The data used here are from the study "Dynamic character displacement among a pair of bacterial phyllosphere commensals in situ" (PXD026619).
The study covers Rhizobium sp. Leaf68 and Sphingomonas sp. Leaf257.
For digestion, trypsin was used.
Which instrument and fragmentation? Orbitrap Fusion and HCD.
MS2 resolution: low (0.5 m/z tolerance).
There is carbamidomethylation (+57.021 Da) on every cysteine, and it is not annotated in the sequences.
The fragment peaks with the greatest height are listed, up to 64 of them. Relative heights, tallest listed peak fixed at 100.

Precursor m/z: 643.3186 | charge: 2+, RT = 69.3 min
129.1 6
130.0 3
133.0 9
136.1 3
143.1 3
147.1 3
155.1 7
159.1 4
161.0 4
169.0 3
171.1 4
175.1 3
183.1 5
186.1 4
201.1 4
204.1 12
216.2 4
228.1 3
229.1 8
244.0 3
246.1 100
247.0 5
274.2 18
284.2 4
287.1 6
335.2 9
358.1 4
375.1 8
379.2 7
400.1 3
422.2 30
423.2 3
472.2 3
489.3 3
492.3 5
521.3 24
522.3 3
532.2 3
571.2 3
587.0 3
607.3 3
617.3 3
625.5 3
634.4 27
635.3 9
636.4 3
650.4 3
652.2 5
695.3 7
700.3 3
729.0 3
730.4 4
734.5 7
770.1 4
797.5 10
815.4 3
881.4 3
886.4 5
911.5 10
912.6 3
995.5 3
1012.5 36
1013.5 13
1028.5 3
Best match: CITNYIVSMGK 99%
Elemental formula: C55H92N14O17S2 | Monoisotopic mass: 1284.6206 Da | Bonds covered: 9 of 10 | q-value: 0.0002 | Precursor neutral mass: 1284.623 Da | Order not shown by the fragments: C1-I2
Annotated peaks:
129.1 6 y1-H2O
130.0 3 n/a
133.0 9 a1
136.1 3 imm Y
143.1 3 n/a
147.1 3 y1
155.1 7 n/a
159.1 4 n/a
161.0 4 n/a
169.0 3 n/a
171.1 4 n/a
175.1 3 n/a
183.1 5 n/a
186.1 4 n/a
201.1 4 n/a
204.1 12 y2
216.2 4 n/a
228.1 3 n/a
229.1 8 n/a
244.0 3 n/a
246.1 100 a2
247.0 5 n/a
274.2 18 b2
284.2 4 n/a
287.1 6 n/a
335.2 9 y3
358.1 4 n/a
375.1 8 b3
379.2 7 n/a
400.1 3 n/a
422.2 30 y4
423.2 3 y4 isotope
472.2 3 b4-NH3
489.3 3 b4
492.3 5 n/a
521.3 24 y5
522.3 3 y5 isotope
532.2 3 n/a
571.2 3 n/a
587.0 3 n/a
607.3 3 n/a
617.3 3 y6-NH3
625.5 3 n/a
634.4 27 y6
635.3 9 y6 isotope
636.4 3 n/a
650.4 3 n/a
652.2 5 b5
695.3 7 n/a
700.3 3 n/a
729.0 3 n/a
730.4 4 n/a
734.5 7 n/a
770.1 4 n/a
797.5 10 y7
815.4 3 n/a
881.4 3 n/a
886.4 5 n/a
911.5 10 y8
912.6 3 y8 isotope
995.5 3 y9-NH3
1012.5 36 y9
1013.5 13 y9 isotope
1028.5 3 n/a